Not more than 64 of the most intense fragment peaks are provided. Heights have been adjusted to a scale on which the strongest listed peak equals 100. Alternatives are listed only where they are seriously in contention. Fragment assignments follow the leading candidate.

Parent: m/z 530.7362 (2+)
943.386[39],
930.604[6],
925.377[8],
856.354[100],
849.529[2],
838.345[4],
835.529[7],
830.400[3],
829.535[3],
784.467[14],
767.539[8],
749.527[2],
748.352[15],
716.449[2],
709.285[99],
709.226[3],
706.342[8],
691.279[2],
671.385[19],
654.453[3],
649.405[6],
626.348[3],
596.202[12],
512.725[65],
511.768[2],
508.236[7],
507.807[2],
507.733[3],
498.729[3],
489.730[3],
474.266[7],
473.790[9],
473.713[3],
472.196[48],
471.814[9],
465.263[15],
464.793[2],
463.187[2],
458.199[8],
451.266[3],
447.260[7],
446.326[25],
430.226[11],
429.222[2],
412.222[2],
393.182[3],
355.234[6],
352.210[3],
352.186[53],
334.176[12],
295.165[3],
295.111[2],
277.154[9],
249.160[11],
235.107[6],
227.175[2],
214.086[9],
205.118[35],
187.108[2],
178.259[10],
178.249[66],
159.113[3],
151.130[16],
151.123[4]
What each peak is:
y2-H2O	187.11
y2	205.12
internal-FS	235.11
b2	295.11
y3-H2O	334.18
y3	352.19
y4-H2O	447.26
b5	596.20
b6-H2O	691.28
b6	709.29
y7-H2O	748.35
b7-H2O	838.35
b7	856.35
b8-H2O	925.38
b8	943.39
Best match: FM[+15.9949]ADDIFSV
Chance of being right: 99%
PTMs: oxidation on M2
Molecular formula: C48H69N9O16S
Theoretical neutral mass: 1059.4583 Da
Precursor error: -0.4 ppm
Share of listed intensity explained: 46%
Cleavages seen: 5 of 8
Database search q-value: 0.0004
Organism: Homo sapiens
Order not fixed by the main ion series: F1-M2, A3-D5

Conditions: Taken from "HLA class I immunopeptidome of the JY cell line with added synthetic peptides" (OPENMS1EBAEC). Taxonomy: Homo sapiens. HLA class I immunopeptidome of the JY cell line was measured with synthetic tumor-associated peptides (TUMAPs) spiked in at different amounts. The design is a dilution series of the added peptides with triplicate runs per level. Sample details: strain: JY cell line. Protease digestion: not performed. The fragments were produced by CID.